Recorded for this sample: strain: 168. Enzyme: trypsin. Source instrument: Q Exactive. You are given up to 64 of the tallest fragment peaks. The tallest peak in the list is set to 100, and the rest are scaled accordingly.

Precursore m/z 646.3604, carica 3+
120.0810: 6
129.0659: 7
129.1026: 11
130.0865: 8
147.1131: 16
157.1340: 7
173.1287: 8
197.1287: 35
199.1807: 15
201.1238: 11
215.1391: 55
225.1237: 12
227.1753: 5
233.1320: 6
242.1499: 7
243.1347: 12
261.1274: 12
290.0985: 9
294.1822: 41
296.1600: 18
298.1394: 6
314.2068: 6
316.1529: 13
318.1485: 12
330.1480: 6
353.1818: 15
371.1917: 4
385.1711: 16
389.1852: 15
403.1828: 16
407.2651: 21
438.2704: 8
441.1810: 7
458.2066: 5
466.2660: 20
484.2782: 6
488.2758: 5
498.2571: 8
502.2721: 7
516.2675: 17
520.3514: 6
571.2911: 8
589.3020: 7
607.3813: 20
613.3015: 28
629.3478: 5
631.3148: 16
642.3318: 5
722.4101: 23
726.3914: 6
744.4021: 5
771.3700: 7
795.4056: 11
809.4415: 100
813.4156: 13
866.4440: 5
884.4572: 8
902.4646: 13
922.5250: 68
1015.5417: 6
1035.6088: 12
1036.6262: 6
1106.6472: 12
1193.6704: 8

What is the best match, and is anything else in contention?
EIAGLM[+15.9949]LSAIISDSLLFK, 99%

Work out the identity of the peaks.
120.0810 (F immonium); 129.0659 (int AG); 129.1026 (y1-H2O); 130.0865 (y1-NH3); 147.1131 (y1); 173.1287 (int LS-CO); 199.1807 (int II-CO); 201.1238 (int LS); 215.1391 (a2); 225.1237 (b2-H2O); 227.1753 (int II); 233.1320 (int LM[+15.9949]-CO); 242.1499 (int IAG); 243.1347 (b2); 261.1274 (int LM[+15.9949]); 290.0985 (int SDS); 294.1822 (y2); 296.1600 (b3-H2O); 298.1394 (int ISD-H2O); 314.2068 (int IIS); 316.1529 (int ISD); 318.1485 (int GLM[+15.9949]); 353.1818 (b4-H2O); 371.1917 (b4); 389.1852 (int AGLM[+15.9949]); 403.1828 (int ISDS); 407.2651 (y3); 466.2660 (b5-H2O); 484.2782 (b5); 520.3514 (y4); 607.3813 (y5); 613.3015 (b6-H2O); 631.3148 (b6); 722.4101 (y6); 726.3914 (b7-H2O); 744.4021 (b7); 809.4415 (y7); 813.4156 (b8-H2O); 884.4572 (b9-H2O); 902.4646 (b9); 922.5250 (y8); 1015.5417 (b10); 1035.6088 (y9); 1106.6472 (y10); 1193.6704 (y11)

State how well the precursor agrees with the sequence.
Error +0.1 ppm vs. calculated m/z 646.3603.

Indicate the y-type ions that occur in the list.
y1, y2, y3, y4, y5, y6, y7, y8, y9, y10 and y11.

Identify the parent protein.
Manganese-dependent inorganic pyrophosphatase (ppaC, P37487), residues 137 to 154.

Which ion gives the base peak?
m/z 809.4415: y7, the last 7 residues (SDSLLFK), charge 1+.